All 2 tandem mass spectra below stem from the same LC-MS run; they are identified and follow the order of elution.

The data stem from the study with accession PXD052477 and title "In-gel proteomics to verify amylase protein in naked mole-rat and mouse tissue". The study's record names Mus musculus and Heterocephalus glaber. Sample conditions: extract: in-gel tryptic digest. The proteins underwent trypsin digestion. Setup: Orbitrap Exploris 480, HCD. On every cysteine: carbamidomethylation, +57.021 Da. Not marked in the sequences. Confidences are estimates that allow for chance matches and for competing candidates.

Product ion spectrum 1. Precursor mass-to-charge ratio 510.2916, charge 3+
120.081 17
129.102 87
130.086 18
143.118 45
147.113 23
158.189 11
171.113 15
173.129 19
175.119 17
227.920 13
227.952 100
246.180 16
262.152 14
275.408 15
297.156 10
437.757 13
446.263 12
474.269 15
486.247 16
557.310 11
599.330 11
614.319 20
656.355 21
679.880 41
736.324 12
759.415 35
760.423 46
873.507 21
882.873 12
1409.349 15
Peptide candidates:
* AVKDELLGEKAEVK (confidence 0.90)
Calculated monoisotopic mass: 1527.8508 Da | Cleavages seen: 6 of 13
Fragment annotation:
120.081 17 ?
129.102 87 y1-H2O+
130.086 18 y1-NH3+
143.118 45 a2+
147.113 23 y1+
158.189 11 ?
171.113 15 b2+
173.129 19 ?
175.119 17 ?
227.920 13 ?
227.952 100 ?
246.180 16 y2+
262.152 14 ?
275.408 15 ?
297.156 10 ?
437.757 13 ?
446.263 12 y4+
474.269 15 ?
486.247 16 ?
557.310 11 ?
599.330 11 ?
614.319 20 ?
656.355 21 b6+
679.880 41 y12++
736.324 12 ?
759.415 35 ?
760.423 46 y7+
873.507 21 y8+
882.873 12 ?
1409.349 15 ?

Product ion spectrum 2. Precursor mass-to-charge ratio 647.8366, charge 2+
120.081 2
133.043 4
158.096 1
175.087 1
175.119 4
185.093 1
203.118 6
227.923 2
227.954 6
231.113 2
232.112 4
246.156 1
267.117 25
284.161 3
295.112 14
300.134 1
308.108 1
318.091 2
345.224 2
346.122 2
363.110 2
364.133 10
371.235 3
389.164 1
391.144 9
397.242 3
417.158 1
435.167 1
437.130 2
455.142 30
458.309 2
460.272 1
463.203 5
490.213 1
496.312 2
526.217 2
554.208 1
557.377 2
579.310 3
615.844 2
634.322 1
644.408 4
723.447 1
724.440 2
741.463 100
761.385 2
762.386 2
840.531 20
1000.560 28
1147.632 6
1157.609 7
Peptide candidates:
* M[Oxidation]FCVPSVIVAR (confidence 0.99)
Calculated monoisotopic mass: 1293.6574 Da | Cleavages seen: 10 of 10
Fragment annotation:
120.081 2 imm F
133.043 4 imm C(cam)
158.096 1 ?
175.087 1 ?
175.119 4 y1+
185.093 1 int. PS
203.118 6 ?
227.923 2 ?
227.954 6 ?
231.113 2 b2-CH4SO+
232.112 4 ?
246.156 1 y2+
267.117 25 a2+
284.161 3 int. VPS
295.112 14 b2+
300.134 1 ?
308.108 1 int. FC
318.091 2 ?
345.224 2 y3+
346.122 2 ?
363.110 2 ?
364.133 10 ?
371.235 3 y7++
389.164 1 ?
391.144 9 b3-CH4SO+
397.242 3 int. PSVI
417.158 1 ?
435.167 1 ?
437.130 2 b3-H2O+
455.142 30 b3+
458.309 2 y4+
460.272 1 ?
463.203 5 ?
490.213 1 b4-CH4SO+
496.312 2 int. PSVIV
526.217 2 a4+
554.208 1 b4+
557.377 2 y5+
579.310 3 ?
615.844 2 ?
634.322 1 ?
644.408 4 y6+
723.447 1 y7-H2O+
724.440 2 y7-NH3+
741.463 100 y7+
761.385 2 ?
762.386 2 ?
840.531 20 y8+
1000.560 28 y9+
1147.632 6 y10+
1157.609 7 ?